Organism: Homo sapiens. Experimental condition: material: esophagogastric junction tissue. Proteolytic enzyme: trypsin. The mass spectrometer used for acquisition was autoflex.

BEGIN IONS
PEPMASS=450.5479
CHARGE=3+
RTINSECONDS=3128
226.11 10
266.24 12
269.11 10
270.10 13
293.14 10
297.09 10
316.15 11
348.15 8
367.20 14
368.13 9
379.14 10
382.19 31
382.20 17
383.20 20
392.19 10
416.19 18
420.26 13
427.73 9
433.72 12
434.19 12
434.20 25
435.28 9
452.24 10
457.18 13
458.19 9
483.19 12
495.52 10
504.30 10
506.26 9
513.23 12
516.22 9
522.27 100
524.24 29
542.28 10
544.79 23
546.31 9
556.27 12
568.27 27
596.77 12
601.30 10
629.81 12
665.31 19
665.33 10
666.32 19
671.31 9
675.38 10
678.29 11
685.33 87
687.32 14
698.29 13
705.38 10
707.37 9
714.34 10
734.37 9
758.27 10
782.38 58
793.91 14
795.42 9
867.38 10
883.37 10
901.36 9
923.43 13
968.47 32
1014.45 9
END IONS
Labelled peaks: 226.11 is y3++ +FER | 522.27 is y4+ +A | 685.33 is y5+ +Y | 782.38 is y6+ +P | 968.47 is y7+ +W | 382.19 is b3+ +LMH | 568.27 is b4+ +W | 665.31 is b5+ +P | 434.20 is y3-NH3+
Potential peptides:
- LMHWPYAFER (98%)
Modifications: none; Share of listed intensity explained: 38%; Cleavages seen: 5 of 9; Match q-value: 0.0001; Organism: Homo sapiens